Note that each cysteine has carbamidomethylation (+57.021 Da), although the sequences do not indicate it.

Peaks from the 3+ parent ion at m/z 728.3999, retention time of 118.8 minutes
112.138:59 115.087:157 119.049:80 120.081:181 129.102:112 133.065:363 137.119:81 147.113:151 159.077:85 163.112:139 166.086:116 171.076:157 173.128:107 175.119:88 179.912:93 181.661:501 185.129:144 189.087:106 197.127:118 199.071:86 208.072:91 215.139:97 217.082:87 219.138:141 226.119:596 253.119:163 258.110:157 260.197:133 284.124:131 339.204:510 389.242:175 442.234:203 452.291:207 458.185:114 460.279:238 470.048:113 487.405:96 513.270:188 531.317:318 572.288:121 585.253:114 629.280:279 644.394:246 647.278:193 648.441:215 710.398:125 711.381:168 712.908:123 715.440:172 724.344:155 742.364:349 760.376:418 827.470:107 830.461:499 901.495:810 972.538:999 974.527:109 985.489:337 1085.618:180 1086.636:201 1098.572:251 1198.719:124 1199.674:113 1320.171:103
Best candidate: TSESELLPQLLAADALAAELK
Conf.: secure, 99%
Theoretical neutral mass: 2182.1733 Da
Mass error: +2.1 ppm
Matched intensity: 61%
Bonds covered: 15 of 20
Source protein: Conserved protein (Rv1864c, P95151)
Residues: 212-232
Organism: Mycobacterium tuberculosis
Order not shown by the fragments: T1-S2, E3-L6, P8-Q9
Annotation: 147.113 -> y1 +K | 260.197 -> y2 +L | 389.242 -> y3 +E | 460.279 -> y4 +A | 531.317 -> y5 +A | 644.394 -> y6 +L | 715.440 -> y7 +A | 830.461 -> y8 +D | 901.495 -> y9 +A | 972.538 -> y10 +A | 1085.618 -> y11 +L | 1198.719 -> y12 +L | 189.087 -> b2 +TS | 647.278 -> b6 | 760.376 -> b7 +L | 985.489 -> b9 +PQ | 1098.572 -> b10 +L | 129.102 -> y1-H2O | 171.076 -> b2-H2O | 629.280 -> b6-H2O | 742.364 -> b7-H2O | 185.129 -> LA internal | 199.071 -> SE-H2O internal | 217.082 -> SE internal | 226.119 -> PQ internal | 258.110 -> AAD internal | 339.204 -> LPQ internal | 452.291 -> LLPQ internal

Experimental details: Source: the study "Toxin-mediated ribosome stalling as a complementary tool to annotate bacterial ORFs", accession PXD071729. Origin (species): Mycobacterium tuberculosis H37Rv. For digestion, trypsin was used. Instrument for these spectra: Orbitrap Eclipse.